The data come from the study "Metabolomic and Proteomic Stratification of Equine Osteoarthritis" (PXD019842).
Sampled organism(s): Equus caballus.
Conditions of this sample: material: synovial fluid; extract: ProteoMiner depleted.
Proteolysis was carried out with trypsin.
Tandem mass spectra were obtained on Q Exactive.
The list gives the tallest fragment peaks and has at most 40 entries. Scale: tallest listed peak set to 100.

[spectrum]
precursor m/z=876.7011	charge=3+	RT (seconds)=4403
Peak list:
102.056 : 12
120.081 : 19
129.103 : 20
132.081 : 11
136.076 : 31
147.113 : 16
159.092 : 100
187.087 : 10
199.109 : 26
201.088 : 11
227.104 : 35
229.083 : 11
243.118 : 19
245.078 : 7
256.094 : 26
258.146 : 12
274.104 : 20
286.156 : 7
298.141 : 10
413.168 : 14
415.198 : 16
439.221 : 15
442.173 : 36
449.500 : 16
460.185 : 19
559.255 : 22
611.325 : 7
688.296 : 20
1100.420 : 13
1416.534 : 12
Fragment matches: [(147.113, "y1 +K"), (439.221, "y3 +YE"), (1100.420, "y8"), (274.104, "b2 +[Carbamidomethyl]-DT"), (460.185, "b3 +W"), (559.255, "b4 +V"), (688.296, "b5 +E"), (129.103, "y1-H2O"), (258.146, "y2-H2O"), (256.094, "b2-H2O"), (442.173, "b3-H2O"), (199.109, "int. PE-CO"), (201.088, "int. EA"), (227.104, "int. PE"), (245.078, "int. DE"), (286.156, "int. WV"), (298.141, "int. PEA"), (413.168, "int. PEAD"), (415.198, "int. WVE"), (102.056, "imm(E)"), (136.076, "imm(Y)"), (159.092, "imm(W)")]
Peptide matches: {"[Carbamidomethyl]-DTWVELWPEADEC[Carbamidomethyl]QDEEYEK": 0.40}
Precursor neutral mass: 2627.081 Da